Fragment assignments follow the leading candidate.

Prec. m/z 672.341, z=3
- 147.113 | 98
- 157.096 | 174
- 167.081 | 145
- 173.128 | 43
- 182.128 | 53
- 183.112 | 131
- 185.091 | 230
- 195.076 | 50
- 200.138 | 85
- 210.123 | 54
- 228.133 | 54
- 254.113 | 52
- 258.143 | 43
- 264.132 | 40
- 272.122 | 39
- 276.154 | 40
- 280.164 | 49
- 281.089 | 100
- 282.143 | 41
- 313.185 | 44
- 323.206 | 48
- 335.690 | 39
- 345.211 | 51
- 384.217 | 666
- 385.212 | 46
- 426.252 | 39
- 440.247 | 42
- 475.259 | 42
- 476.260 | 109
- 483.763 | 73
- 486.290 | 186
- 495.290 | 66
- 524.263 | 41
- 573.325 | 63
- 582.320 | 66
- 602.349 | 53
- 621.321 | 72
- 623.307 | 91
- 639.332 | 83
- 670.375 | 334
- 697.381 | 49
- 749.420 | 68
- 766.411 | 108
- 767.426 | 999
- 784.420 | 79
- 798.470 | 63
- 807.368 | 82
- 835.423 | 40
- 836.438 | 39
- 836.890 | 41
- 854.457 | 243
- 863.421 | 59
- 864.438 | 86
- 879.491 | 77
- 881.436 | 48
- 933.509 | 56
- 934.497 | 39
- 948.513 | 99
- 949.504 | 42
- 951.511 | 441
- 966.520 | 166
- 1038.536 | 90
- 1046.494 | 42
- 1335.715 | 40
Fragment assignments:
* 147.11 = y1
* 157.10 = PS-28 internal
* 167.08 = PS-18 internal
* 183.11 = b2-98
* 185.09 = PS internal
* 254.11 = SPS-18 internal
* 258.14 = y2-18
* 264.13 = PSP-18 internal
* 272.12 = SPS internal
* 276.15 = y2
* 280.16 = b3-98
* 281.09 = b2
* 282.14 = PSP internal
* 313.19 = PSK internal
* 335.69 = y6(2+)
* 384.22 = y7(2+)
* 440.25 = b9-98(2+)
* 476.26 = y9(2+)
* 483.76 = b10-98(2+)
* 486.29 = y4
* 495.29 = b5-98
* 573.33 = y5
* 582.32 = b6-98
* 621.32 = PPSPLE internal
* 670.38 = y6
* 749.42 = y7-18
* 766.41 = b8-98
* 767.43 = y7
* 836.44 = y8-18
* 854.46 = y8
* 879.49 = b9-98
* 933.51 = y9-18
* 951.51 = y9
* 966.52 = b10-98
* 1038.54 = y10
* 1046.49 = b10-18
* 1335.72 = y13
Best hit: LS(ph)PSKSPSLSPSPPSPLEK
Posterior probability: 95%
Elemental formula: C86H144N21O32P
Share of listed intensity explained: 77%

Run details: The study covers Macaca mulatta and Rattus norvegicus. Conditions of this sample: material: dorsolateral prefrontal cortex; time: 25.3 years of age; age group: aged; extract: heat-stable fraction, TiO2 phosphopeptide enrichment. Proteins were digested with trypsin. The instrument used was Q Exactive.